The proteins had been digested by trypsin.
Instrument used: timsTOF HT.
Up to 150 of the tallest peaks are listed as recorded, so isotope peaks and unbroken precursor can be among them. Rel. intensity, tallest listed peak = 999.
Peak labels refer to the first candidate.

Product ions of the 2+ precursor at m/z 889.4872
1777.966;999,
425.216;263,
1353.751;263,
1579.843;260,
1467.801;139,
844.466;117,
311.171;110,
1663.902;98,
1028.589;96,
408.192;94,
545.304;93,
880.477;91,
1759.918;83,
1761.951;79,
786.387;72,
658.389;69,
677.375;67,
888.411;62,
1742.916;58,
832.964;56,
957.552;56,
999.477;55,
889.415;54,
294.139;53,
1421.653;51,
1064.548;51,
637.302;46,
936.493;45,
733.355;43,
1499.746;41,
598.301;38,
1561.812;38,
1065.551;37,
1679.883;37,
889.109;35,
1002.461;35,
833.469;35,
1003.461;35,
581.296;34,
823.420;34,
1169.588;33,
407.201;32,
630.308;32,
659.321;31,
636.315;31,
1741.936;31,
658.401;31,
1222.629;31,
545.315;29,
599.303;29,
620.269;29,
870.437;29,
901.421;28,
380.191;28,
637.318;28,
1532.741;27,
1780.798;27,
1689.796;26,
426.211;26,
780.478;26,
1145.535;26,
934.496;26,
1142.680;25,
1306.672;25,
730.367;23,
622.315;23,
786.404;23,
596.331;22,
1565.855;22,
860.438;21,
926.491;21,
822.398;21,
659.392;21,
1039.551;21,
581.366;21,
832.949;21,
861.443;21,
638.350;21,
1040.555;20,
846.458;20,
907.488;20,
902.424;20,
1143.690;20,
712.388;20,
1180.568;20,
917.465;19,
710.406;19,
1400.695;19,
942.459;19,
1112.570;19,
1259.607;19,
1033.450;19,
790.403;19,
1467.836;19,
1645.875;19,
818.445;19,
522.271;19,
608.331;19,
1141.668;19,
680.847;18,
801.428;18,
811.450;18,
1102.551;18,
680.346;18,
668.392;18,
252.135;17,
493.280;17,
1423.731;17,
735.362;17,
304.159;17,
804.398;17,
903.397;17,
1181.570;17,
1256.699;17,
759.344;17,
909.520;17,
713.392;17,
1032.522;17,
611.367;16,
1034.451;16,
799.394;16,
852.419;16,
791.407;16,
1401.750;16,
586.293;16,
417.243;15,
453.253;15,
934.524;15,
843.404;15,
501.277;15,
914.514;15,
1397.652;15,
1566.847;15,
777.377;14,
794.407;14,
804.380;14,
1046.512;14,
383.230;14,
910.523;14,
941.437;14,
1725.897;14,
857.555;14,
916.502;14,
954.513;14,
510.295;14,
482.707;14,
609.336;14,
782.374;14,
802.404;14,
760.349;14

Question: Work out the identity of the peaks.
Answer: 304.159: y2 +ER | 417.243: y3 +L | 545.304: y5 +GA | 658.389: y6 +I | 844.466: y7 +W | 957.552: y8 +L | 1028.589: y9 +A | 1141.668: y10 +L | 1256.699: y11 +D | 1353.751: y12 +P | 677.375: y12^2 | 1467.801: y13 +N | 1663.902: y15 +PV | 311.171: b3 +NPV | 425.216: b4 +N | 522.271: b5 +P | 637.302: b6 +D | 934.496: b9 +LAL | 294.139: b3-NH3 | 407.201: b4-H2O | 408.192: b4-NH3 | 620.269: b6-NH3 | 733.355: b7-NH3 | 804.398: b8-NH3 | 916.502: b9-H2O | 917.465: b9-NH3 | 1102.551: b10-H2O | 880.477: prec-H2O^2 | 1777.966: prec | 510.295: int. PDLAL | 659.392: y6 M+1 | 1142.680: y10 M+1 | 1143.690: y10 M+2

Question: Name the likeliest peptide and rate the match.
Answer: {"NPVNPDLALWIGALER": 0.99}

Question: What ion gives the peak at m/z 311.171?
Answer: Assignment for m/z 311.171: b3, i.e. the first 3 residues (NPV), charge 1+.

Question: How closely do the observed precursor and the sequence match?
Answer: That is an error of +4.3 ppm, since the calculated m/z is 889.4834.

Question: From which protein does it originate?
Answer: chorismate mutase (D1631_09965, A0A3M7TJS4), residues 137 to 152; it is shared, with other genes numbering 1.